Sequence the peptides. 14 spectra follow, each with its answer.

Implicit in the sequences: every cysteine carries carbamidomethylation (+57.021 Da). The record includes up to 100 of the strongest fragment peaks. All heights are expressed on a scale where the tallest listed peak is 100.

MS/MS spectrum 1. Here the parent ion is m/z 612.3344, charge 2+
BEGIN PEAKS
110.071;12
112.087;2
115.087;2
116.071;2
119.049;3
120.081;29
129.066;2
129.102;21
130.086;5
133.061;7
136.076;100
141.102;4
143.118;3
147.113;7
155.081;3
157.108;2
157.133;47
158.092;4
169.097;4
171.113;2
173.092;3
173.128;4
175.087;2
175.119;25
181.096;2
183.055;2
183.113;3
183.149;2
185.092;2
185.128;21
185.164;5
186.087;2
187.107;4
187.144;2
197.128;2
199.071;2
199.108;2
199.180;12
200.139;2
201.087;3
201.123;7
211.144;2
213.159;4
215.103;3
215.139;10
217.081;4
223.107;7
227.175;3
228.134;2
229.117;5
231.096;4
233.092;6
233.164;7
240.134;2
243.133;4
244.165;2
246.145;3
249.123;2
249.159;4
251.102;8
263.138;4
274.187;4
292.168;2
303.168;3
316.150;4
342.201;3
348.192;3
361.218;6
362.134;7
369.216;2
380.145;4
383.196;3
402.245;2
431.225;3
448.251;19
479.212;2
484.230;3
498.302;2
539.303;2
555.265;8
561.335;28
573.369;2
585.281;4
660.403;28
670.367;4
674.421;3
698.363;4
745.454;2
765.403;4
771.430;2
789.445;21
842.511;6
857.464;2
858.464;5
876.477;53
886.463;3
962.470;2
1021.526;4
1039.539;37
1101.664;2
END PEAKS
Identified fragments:
175.119,y1
274.187,y2
361.218,y3
448.251,y4
561.335,y5
660.403,y6
789.445,y7
876.477,y8
1039.539,y9
185.128,b2
348.192,b3
157.108,y1-H2O
158.092,y1-NH3
431.225,y4-NH3
771.430,y7-H2O
858.464,y8-H2O
1021.526,y9-H2O
157.133,a2
169.097,internal SV-H2O
173.128,internal LS-CO
183.113,internal LS-H2O
185.164,internal VL-CO
187.107,internal SV
199.071,internal SE-H2O
201.123,internal LS
213.159,internal VL
217.081,internal SE
223.107,internal YS-CO
229.117,internal EV
233.092,internal YS-H2O
251.102,internal YS
316.150,internal SEV
342.201,internal EVL
362.134,internal YSE-H2O
380.145,internal YSE
479.212,internal YSEV
112.087,immonium R-NH3
136.076,immonium Y
Putative IDs:
1. ALYSEVLSSVR, 99%
PTMs: none
Precursor error: -1.2 ppm
Source protein: Exportin-1 (LOC118265323, A0A0S2MU13)

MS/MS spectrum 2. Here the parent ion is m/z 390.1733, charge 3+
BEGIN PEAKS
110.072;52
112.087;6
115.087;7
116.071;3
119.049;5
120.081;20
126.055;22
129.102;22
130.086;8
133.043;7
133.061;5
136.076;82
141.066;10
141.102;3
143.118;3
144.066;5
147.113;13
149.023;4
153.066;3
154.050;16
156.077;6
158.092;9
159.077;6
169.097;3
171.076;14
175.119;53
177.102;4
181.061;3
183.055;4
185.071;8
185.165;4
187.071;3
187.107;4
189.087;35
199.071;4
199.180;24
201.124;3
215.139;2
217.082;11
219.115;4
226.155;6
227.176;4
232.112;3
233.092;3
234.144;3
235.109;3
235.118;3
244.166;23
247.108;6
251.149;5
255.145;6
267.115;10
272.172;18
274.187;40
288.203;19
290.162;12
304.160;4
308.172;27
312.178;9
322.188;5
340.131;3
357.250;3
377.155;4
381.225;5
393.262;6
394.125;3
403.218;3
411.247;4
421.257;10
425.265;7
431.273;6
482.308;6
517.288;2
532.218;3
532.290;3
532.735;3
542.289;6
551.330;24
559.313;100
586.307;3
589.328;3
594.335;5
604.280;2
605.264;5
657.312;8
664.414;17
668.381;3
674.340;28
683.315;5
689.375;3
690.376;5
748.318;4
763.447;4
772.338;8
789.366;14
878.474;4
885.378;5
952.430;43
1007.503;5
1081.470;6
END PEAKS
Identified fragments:
175.119,y1
272.172,y2
559.313,y4
674.340,y5
789.366,y6
952.430,y7
1081.470,y8
217.082,b2
158.092,y1-NH3
255.145,y2-NH3
411.247,y3-NH3
542.289,y4-NH3
657.312,y5-NH3
772.338,y6-NH3
199.071,b2-H2O
189.087,a2
394.125,internal YDD
112.087,immonium R-NH3
136.076,immonium Y
Putative IDs:
1. SEYDDMRPR, 99%
PTMs: none
Precursor error: +0.2 ppm

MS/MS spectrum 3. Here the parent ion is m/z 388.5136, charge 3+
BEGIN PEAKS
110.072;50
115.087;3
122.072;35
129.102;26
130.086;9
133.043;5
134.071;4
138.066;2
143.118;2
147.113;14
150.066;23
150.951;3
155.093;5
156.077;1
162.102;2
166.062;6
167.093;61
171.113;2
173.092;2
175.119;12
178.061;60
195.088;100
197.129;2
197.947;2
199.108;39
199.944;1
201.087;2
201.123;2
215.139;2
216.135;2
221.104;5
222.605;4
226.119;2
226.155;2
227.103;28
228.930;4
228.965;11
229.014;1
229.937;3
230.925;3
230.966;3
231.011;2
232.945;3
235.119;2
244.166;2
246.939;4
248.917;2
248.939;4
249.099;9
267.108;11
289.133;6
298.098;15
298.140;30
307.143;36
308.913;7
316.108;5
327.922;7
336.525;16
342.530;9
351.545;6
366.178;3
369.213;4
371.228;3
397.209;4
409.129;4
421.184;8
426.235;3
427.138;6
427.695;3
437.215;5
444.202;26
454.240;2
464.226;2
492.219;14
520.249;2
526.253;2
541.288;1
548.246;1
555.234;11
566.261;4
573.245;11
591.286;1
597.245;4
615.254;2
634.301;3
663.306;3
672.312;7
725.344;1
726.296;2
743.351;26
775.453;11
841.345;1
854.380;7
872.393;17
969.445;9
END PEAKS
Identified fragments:
147.113,y1
307.143,y2
444.202,y3
222.605,y3++
573.245,y4
672.312,y5
743.351,y6
872.393,y7
969.445,y8
195.088,b2
421.184,b4
492.219,b5
591.286,b6
129.102,y1-H2O
130.086,y1-NH3
289.133,y2-H2O
555.234,y4-H2O
725.344,y6-H2O
854.380,y7-H2O
427.695,y7-H2O++
167.093,a2
464.226,a5
143.118,internal AV-CO
171.113,internal AV
173.092,internal EA-CO
199.108,internal PE-CO
201.087,internal EA
227.103,internal PE
235.119,internal HP
249.099,internal EH-H2O
267.108,internal EH
298.098,internal HC
298.140,internal PEA
366.178,internal VEH
397.209,internal PEAV
409.129,internal EHC-H2O
427.138,internal EHC
437.215,internal AVEH
526.253,internal PEAVE
663.306,internal PEAVEH
110.072,immonium H
133.043,immonium C(cam)
Putative IDs:
1. GHPEAVEHCK, 99%
PTMs: only the fixed ones
Precursor error: +0.0 ppm
Source protein: Far upstream element-binding protein 3 isoform X1 (LOC118277075, A0A9R0ERN0)

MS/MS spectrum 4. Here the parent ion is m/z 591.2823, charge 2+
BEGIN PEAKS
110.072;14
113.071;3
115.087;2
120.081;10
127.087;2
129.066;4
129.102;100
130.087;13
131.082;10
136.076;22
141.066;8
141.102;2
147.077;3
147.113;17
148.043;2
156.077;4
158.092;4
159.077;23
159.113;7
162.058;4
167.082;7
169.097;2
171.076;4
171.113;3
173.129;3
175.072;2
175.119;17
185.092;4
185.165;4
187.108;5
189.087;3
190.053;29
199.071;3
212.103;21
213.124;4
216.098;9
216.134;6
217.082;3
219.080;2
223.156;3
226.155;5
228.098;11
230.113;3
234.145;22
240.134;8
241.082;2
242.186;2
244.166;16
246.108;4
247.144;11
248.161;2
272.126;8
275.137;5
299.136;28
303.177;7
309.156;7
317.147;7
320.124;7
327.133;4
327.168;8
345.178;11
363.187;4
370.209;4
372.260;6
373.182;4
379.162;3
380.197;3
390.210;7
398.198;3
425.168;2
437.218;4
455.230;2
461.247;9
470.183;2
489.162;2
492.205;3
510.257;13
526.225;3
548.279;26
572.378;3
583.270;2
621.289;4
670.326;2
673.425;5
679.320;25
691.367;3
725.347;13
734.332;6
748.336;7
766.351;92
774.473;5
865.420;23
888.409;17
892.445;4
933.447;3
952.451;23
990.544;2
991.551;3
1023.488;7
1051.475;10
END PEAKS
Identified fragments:
175.119,y1
303.177,y3
390.210,y4
461.247,y5
548.279,y6
679.320,y7
766.351,y8
865.420,y9
952.451,y10
1023.488,y11
159.077,b2
230.113,b3
317.147,b4
158.092,y1-NH3
373.182,y4-NH3
748.336,y8-H2O
141.066,b2-H2O
212.103,b3-H2O
299.136,b4-H2O
131.082,a2
216.098,internal ASG
228.098,internal SAS-H2O
246.108,internal SAS
345.178,internal SASV
Putative IDs:
1. ASASVSMSASGAR, 99%
PTMs: none
Precursor error: -0.5 ppm

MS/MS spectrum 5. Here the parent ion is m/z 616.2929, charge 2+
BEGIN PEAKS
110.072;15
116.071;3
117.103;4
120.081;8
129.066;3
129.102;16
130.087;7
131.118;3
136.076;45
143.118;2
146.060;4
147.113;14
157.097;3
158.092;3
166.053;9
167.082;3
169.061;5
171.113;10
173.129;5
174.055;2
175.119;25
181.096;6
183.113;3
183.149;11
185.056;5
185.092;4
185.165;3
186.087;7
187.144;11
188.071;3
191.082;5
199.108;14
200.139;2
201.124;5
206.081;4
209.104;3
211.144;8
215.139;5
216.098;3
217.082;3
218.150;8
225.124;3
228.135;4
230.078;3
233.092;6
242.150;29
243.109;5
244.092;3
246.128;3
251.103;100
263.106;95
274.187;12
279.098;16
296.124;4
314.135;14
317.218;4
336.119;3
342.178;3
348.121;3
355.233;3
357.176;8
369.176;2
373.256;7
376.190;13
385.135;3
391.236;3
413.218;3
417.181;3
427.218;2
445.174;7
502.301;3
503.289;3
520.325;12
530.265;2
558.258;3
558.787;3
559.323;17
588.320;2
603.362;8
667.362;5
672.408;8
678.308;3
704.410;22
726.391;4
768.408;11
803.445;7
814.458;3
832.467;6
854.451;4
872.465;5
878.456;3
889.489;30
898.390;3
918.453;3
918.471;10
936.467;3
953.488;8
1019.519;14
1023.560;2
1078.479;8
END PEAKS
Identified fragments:
175.119,y1
274.187,y2
373.256,y3
520.325,y4
667.362,y5
768.408,y6
953.488,y8
279.098,b2
336.119,b3
158.092,y1-NH3
603.362,y5-CH4SO
704.410,y6-CH4SO
376.190,y6-NH3++
832.467,y7-CH4SO
878.456,y7-H2O
889.489,y8-CH4SO
936.467,y8-NH3
251.103,a2
120.081,immonium F
136.076,immonium Y
Putative IDs:
1. DYGQTM(ox)FVVR, 99%
PTMs: oxidation on M6
Precursor error: +0.8 ppm

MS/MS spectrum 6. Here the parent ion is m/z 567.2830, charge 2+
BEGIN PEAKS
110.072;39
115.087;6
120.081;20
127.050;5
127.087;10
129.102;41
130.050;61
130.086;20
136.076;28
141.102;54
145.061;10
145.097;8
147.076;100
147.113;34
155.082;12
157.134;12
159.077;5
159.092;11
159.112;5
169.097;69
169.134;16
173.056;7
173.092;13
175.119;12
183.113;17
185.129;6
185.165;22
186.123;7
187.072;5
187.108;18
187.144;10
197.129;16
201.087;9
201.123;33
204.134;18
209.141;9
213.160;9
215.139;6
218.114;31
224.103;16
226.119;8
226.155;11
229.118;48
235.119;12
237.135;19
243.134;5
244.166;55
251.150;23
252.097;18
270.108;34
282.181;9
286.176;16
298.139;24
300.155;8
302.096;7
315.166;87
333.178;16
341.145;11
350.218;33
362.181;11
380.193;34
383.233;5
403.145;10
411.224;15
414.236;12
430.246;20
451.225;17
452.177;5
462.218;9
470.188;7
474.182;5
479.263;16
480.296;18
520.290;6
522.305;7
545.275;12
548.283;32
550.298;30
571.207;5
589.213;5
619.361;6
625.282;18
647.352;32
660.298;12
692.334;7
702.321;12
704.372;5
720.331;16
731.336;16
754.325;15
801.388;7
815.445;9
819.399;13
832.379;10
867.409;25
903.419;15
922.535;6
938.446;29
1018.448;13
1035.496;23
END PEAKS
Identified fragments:
147.076,y1
218.114,y2
315.166,y3
414.236,y4
173.056,b2
270.108,b3
341.145,b4
470.188,b5
720.331,b7
819.399,b8
130.050,y1-NH3
201.087,y2-NH3
298.139,y3-NH3
647.352,y6-NH3
252.097,b3-H2O
452.177,b5-H2O
702.321,b7-H2O
801.388,b8-H2O
145.061,a2
692.334,a7
226.119,internal GPA
350.218,internal IHV
362.181,internal EIH-H2O
380.193,internal EIH
411.224,internal PAEI
479.263,internal EIHV
548.283,internal PAEIH
110.072,immonium H
Putative IDs:
1. DGPAEIHVPAQ, 99%
PTMs: none
Precursor error: +0.1 ppm

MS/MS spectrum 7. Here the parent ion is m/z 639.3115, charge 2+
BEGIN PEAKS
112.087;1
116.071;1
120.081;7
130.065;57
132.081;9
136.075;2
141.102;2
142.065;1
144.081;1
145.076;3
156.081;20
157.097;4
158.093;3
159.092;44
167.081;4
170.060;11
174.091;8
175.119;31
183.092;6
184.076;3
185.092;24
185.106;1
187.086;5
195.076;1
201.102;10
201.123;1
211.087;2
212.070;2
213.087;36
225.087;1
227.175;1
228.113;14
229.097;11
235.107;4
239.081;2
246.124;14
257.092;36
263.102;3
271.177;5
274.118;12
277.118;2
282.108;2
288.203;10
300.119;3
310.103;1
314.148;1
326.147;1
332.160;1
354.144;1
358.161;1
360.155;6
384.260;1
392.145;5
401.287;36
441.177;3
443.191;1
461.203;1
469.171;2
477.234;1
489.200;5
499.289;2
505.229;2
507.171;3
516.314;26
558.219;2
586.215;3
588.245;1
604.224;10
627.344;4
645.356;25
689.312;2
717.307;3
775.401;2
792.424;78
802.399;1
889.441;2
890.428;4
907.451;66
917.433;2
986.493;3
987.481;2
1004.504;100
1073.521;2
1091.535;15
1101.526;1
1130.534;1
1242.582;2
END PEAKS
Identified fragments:
175.119,y1
288.203,y2
401.287,y3
516.314,y4
645.356,y5
792.424,y6
907.451,y7
1004.504,y8
1091.535,y9
274.118,b2
158.093,y1-NH3
271.177,y2-NH3
384.260,y3-NH3
499.289,y4-NH3
627.344,y5-H2O
775.401,y6-NH3
889.441,y7-H2O
890.428,y7-NH3
986.493,y8-H2O
987.481,y8-NH3
1073.521,y9-H2O
246.124,a2
157.097,internal SP-CO
167.081,internal SP-H2O
185.092,internal SP
213.087,internal PD
227.175,internal IL
235.107,internal DF-CO
263.102,internal DF
277.118,internal FE
282.108,internal SPD-H2O
300.119,internal SPD
358.161,internal EDI
360.155,internal PDF
392.145,internal DFE
489.200,internal PDFE
505.229,internal FEDI
507.171,internal DFED
604.224,internal PDFED
717.307,internal PDFEDI
112.087,immonium R-NH3
120.081,immonium F
159.092,immonium W
Putative IDs:
1. WSPDFEDILR, 99%
PTMs: none
Precursor error: -0.3 ppm

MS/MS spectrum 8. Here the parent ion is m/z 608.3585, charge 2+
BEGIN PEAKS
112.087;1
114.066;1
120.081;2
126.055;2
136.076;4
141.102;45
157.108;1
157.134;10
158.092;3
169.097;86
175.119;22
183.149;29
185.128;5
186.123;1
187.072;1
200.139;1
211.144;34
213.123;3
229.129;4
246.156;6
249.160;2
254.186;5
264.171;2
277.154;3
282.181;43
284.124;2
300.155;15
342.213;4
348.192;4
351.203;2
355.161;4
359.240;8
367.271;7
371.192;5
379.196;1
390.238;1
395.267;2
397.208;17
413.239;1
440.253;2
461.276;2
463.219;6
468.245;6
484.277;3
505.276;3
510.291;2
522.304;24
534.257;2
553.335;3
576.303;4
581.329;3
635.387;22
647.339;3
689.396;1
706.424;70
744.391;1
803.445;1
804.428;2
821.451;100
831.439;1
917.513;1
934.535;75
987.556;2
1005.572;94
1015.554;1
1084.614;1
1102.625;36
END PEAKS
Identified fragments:
175.119,y1
246.156,y2
359.240,y3
522.304,y4
635.387,y5
706.424,y6
821.451,y7
934.535,y8
1005.572,y9
1102.625,y10
211.144,b2
282.181,b3
395.267,b4
510.291,b5
581.329,b6
157.108,y1-H2O
158.092,y1-NH3
229.129,y2-NH3
342.213,y3-NH3
505.276,y4-NH3
689.396,y6-NH3
803.445,y7-H2O
804.428,y7-NH3
917.513,y8-NH3
987.556,y9-H2O
1084.614,y10-H2O
264.171,b3-H2O
183.149,a2
254.186,a3
367.271,a4
553.335,a6
141.102,internal PA-CO
157.134,internal AI-CO
169.097,internal PA
185.128,internal AI
187.072,internal DA
249.160,internal LY-CO
277.154,internal LY
300.155,internal AID
348.192,internal ALY
371.192,internal AIDA
390.238,internal LYL
397.208,internal PAID
413.239,internal IDAL
461.276,internal ALYL
463.219,internal DALY
468.245,internal PAIDA
112.087,immonium R-NH3
136.076,immonium Y
Putative IDs:
1. LPAIDALYLAR, 99%
PTMs: none
Precursor error: +0.1 ppm

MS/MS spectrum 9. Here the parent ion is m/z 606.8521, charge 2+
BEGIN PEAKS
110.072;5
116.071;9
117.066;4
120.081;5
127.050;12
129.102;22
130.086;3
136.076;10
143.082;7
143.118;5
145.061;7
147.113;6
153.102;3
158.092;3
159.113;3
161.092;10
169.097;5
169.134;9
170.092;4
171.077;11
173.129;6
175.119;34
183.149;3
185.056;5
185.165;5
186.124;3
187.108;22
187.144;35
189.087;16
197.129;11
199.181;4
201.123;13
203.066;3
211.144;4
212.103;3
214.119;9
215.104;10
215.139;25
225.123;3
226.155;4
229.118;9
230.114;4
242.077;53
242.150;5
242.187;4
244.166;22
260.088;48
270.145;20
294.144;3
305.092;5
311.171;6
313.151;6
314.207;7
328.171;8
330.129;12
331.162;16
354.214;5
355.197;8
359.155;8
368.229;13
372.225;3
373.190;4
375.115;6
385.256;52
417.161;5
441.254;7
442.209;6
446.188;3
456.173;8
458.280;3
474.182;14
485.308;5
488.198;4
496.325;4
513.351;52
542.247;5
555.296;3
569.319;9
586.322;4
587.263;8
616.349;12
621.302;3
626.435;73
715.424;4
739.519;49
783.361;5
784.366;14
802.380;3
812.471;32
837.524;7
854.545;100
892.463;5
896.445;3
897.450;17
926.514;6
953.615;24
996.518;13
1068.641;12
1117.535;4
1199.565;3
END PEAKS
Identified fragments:
175.119,y1
385.256,y3
513.351,y4
626.435,y5
739.519,y6
854.545,y7
953.615,y8
1068.641,y9
145.061,b2
260.088,b3
359.155,b4
474.182,b5
587.263,b6
158.092,y1-NH3
368.229,y3-NH3
496.325,y4-NH3
837.524,y7-NH3
127.050,b2-H2O
242.077,b3-H2O
456.173,b5-H2O
117.066,a2
331.162,a4
446.188,a5
183.149,internal PL-CO
185.056,internal SD-H2O
187.108,internal DV-CO
201.123,internal DI-CO
203.066,internal SD
211.144,internal PL
215.104,internal DV
226.155,internal KP
229.118,internal DI
242.187,internal IK
330.129,internal DVD
417.161,internal SDVD
Putative IDs:
1. GSDVDIIKPLR, 99%
PTMs: none
Precursor error: +1.9 ppm

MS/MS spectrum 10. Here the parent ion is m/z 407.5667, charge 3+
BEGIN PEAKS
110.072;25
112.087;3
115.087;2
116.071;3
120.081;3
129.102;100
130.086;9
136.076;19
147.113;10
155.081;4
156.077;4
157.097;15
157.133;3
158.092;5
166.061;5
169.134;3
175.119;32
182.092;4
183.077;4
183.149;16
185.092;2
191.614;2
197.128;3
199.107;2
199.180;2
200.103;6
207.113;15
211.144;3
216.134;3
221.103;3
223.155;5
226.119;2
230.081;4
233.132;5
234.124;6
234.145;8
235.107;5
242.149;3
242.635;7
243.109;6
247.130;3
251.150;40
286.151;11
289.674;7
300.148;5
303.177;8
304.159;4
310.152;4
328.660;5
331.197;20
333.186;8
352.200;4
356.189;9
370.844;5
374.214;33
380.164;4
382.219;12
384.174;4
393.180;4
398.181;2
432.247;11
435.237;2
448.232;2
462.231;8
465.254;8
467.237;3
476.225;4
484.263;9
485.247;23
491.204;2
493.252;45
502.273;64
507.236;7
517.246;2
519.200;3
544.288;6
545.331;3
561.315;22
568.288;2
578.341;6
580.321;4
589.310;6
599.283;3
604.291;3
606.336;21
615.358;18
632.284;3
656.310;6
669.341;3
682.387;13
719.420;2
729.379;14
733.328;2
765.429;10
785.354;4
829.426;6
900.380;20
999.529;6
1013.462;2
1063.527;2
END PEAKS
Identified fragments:
175.119,y1
303.177,y2
374.214,y3
502.273,y4
615.358,y5
251.150,b2
493.252,b4
247.130,b4++
606.336,b5
719.420,b6
158.092,y1-NH3
286.151,y2-NH3
484.263,y4-H2O
485.247,y4-NH3
476.225,b4-NH3
589.310,b5-NH3
223.155,a2
465.254,a4
578.341,a5
110.072,immonium H
112.087,immonium R-NH3
Putative IDs:
1. LHNQLLQAQR, 99%
PTMs: none
Precursor error: -0.2 ppm

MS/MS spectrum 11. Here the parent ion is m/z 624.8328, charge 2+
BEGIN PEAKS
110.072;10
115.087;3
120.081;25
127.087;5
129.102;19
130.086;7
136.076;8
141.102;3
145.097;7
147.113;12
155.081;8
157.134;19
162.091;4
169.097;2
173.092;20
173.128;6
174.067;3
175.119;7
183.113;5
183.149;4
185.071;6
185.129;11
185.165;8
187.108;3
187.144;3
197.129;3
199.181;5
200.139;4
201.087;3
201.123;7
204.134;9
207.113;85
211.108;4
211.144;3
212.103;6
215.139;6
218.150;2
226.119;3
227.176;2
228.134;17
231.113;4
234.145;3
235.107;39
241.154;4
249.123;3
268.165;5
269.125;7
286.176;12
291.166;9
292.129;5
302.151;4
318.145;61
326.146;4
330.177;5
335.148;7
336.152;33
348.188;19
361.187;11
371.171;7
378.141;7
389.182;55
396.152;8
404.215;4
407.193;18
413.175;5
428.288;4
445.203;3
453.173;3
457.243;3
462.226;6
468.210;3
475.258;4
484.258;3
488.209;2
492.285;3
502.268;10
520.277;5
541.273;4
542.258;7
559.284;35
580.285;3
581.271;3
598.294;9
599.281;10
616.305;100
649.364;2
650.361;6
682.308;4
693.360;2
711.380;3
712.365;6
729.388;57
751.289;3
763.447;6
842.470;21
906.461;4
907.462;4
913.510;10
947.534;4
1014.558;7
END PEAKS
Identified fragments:
147.113,y1
204.134,y2
291.166,y3
348.188,y4
462.226,y5
559.284,y6
616.305,y7
729.388,y8
842.470,y9
913.510,y10
1014.558,y11
235.107,b2
336.152,b3
407.193,b4
520.277,b5
129.102,y1-H2O
130.086,y1-NH3
187.108,y2-NH3
330.177,y4-H2O
445.203,y5-NH3
541.273,y6-H2O
542.258,y6-NH3
598.294,y7-H2O
599.281,y7-NH3
711.380,y8-H2O
712.365,y8-NH3
318.145,b3-H2O
389.182,b4-H2O
502.268,b5-H2O
207.113,a2
492.285,a5
127.087,internal GP-CO
145.097,internal TA-CO
155.081,internal GP
157.134,internal AI-CO
173.092,internal TA
185.129,internal AI
199.181,internal II-CO
212.103,internal PN
227.176,internal II
231.113,internal FT-H2O
249.123,internal FT
268.165,internal IGP
269.125,internal GPN
286.176,internal TAI
326.146,internal GPNG
413.175,internal PNGSG
120.081,immonium F
Putative IDs:
1. SFTAIIGPNGSGK, 99%
PTMs: none
Precursor error: +0.0 ppm

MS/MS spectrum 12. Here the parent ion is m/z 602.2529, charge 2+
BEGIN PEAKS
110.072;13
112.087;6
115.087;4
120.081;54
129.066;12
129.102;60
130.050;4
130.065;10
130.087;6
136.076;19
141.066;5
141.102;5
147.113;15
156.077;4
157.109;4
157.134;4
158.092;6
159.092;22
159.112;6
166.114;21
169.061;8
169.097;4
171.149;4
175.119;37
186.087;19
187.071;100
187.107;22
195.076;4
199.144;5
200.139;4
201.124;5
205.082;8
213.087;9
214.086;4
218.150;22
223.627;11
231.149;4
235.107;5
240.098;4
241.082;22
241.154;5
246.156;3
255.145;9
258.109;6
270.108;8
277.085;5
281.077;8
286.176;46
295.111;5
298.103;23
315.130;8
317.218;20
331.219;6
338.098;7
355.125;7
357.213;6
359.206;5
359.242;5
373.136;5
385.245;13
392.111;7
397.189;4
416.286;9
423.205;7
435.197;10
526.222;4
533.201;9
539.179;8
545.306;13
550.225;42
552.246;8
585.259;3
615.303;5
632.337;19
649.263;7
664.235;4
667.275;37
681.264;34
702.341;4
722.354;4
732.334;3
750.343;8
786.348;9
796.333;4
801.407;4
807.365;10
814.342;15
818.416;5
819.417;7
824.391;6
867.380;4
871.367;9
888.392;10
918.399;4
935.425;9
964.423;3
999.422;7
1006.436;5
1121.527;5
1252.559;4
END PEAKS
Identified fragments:
205.082,y2
423.205,b3
552.246,b4
667.275,b5
814.342,b6
871.367,b7
999.422,b8
187.071,y2-H2O
315.130,y3-H2O
373.136,y4-NH3
359.206,b3-CH4SO
649.263,b5-H2O
750.343,b6-CH4SO
796.333,b6-H2O
807.365,b7-CH4SO
935.425,b8-CH4SO
786.348,a6
392.111,internal M(ox)ED
539.179,internal FM(ox)ED
120.081,immonium F
Putative IDs:
1. KFM(ox)EDFGQEG, 99%
PTMs: oxidation on M3
Precursor error: -0.1 ppm

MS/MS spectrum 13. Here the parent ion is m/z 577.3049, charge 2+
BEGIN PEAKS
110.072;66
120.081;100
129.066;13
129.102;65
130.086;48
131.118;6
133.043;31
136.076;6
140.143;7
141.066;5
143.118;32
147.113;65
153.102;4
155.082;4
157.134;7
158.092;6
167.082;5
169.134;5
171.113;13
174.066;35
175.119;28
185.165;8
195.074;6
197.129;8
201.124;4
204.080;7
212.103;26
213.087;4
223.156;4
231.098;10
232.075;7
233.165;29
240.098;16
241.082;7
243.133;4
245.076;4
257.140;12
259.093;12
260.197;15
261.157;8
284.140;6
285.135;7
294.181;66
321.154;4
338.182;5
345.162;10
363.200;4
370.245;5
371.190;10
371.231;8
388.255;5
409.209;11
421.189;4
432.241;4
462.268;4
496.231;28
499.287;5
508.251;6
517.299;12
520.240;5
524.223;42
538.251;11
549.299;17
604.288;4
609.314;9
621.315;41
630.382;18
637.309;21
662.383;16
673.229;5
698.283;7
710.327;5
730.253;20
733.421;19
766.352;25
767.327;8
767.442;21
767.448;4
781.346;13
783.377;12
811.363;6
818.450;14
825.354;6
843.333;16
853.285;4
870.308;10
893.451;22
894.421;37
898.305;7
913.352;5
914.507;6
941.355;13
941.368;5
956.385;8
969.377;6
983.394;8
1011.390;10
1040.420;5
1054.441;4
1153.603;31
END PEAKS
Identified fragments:
147.113,y1
260.197,y2
388.255,y3
517.299,y4
630.382,y5
767.442,y6
914.507,y7
240.098,b2
524.223,b4
637.309,b5
766.352,b6
129.102,y1-H2O
130.086,y1-NH3
370.245,y3-H2O
371.231,y3-NH3
499.287,y4-H2O
212.103,a2
496.231,a4
609.314,a5
1153.603,prec
371.190,internal LEQ
508.251,internal HLEQ
110.072,immonium H
120.081,immonium F
Putative IDs:
1. (pyro)-QQFHLEQLK, 99%
PTMs: cyclisation to pyroglutamate on the N-terminus
Precursor error: +2.2 ppm

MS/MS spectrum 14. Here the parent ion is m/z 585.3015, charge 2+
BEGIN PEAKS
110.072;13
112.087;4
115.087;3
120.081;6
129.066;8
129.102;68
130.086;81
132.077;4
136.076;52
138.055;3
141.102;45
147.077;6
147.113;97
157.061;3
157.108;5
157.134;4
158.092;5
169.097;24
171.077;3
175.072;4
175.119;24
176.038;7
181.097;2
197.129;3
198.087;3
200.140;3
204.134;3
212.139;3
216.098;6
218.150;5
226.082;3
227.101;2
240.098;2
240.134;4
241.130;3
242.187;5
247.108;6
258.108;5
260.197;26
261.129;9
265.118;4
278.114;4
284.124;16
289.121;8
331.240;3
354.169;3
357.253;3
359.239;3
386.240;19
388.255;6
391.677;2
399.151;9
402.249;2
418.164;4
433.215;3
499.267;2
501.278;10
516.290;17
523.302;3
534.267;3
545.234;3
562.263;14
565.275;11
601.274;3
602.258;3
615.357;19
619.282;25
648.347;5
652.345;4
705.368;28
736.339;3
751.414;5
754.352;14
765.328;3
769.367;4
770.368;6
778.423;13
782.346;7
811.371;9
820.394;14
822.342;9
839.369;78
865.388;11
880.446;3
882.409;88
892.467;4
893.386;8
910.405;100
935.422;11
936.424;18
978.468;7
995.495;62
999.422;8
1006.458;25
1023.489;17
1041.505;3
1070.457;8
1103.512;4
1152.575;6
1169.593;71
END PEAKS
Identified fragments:
147.113,y1
260.197,y2
388.255,y4
433.215,b3
562.263,b4
619.282,b5
782.346,b6
391.677,b6++
839.369,b7
910.405,b8
1023.489,b9
129.102,y1-H2O
130.086,y1-NH3
242.187,y2-H2O
545.234,b4-NH3
601.274,b5-H2O
602.258,b5-NH3
765.328,b6-NH3
822.342,b7-NH3
893.386,b8-NH3
1006.458,b9-NH3
534.267,a4
754.352,a6
811.371,a7
882.409,a8
995.495,a9
1169.593,prec
129.066,internal GA
278.114,internal GYG
112.087,immonium R-NH3
120.081,immonium F
136.076,immonium Y
Putative IDs:
1. REFEGYGAIK, 99%
PTMs: none
Precursor error: +0.7 ppm

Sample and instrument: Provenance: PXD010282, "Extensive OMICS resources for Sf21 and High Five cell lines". The study covers Spodoptera frugiperda and Trichoplusia ni. Proteolysis: trypsin. Fragment peaks have been charge-reduced to 1+ wherever their charge could be determined.